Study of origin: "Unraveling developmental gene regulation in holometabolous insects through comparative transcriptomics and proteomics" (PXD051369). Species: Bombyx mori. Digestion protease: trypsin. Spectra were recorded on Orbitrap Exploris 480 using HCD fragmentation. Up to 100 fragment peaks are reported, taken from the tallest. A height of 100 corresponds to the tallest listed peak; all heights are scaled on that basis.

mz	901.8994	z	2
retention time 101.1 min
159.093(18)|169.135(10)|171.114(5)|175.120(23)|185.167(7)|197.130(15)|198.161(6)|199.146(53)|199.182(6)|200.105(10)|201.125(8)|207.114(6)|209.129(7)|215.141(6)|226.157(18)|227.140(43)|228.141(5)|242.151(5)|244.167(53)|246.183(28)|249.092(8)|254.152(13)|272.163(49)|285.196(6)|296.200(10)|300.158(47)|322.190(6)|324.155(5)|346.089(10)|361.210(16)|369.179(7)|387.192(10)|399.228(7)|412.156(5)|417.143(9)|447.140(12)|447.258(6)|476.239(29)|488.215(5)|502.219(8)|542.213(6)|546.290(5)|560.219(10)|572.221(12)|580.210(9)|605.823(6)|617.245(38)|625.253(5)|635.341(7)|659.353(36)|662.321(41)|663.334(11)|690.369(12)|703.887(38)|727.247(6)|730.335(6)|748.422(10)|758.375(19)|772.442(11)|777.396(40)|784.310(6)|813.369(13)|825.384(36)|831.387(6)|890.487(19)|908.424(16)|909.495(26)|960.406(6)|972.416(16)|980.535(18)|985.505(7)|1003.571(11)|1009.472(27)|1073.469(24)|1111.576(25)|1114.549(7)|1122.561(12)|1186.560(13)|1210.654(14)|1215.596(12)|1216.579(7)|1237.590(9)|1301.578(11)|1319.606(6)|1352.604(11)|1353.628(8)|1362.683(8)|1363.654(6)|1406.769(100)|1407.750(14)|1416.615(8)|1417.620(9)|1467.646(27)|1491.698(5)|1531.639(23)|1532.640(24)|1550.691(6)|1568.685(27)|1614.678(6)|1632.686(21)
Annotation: 246.183 = y2 +VK, 361.210 = y3 +D, 476.239 = y4 +D, 662.321 = y5 +W, 825.384 = y6 +Y, 972.416 = y7 +M[Oxidation], 1073.469 = y8 +T, 1186.560 = y9 +L, 1301.578 = y10 +D, 1416.615 = y11 +D, 1531.639 = y12 +D, 1632.686 = y13 +T, 171.114 = b1 +[Carbamidomethyl]-I, 272.163 = b2 +T, 387.192 = b3 +D, 502.219 = b4 +D, 617.245 = b5 +D, 730.335 = b6 +L, 831.387 = b7 +T, 908.424 = y7-CH4SO, 1009.472 = y8-CH4SO, 1122.561 = y9-CH4SO, 1237.590 = y10-CH4SO, 1352.604 = y11-CH4SO, 1467.646 = y12-CH4SO, 1568.685 = y13-CH4SO, 1614.678 = y13-H2O, 254.152 = b2-H2O, 369.179 = b3-H2O, 813.369 = b7-H2O, 960.406 = b8-H2O, 244.167 = a2, 346.089 = int DDD, 412.156 = int TM[Oxidation]Y, 417.143 = int WDD, 447.140 = int TDDD, 580.210 = int YWDD, 159.093 = immonium W, 1417.620 = y11 iso1, 1532.640 = y12 iso1
Top candidate: [Carbamidomethyl]-ITDDDLTM[Oxidation]YWDDVK
Match confidence: 0.85
Calculated monoisotopic mass: 1801.7716 Da
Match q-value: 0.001
Observed mass: 1801.784 Da
Order taken from the database: V13-K14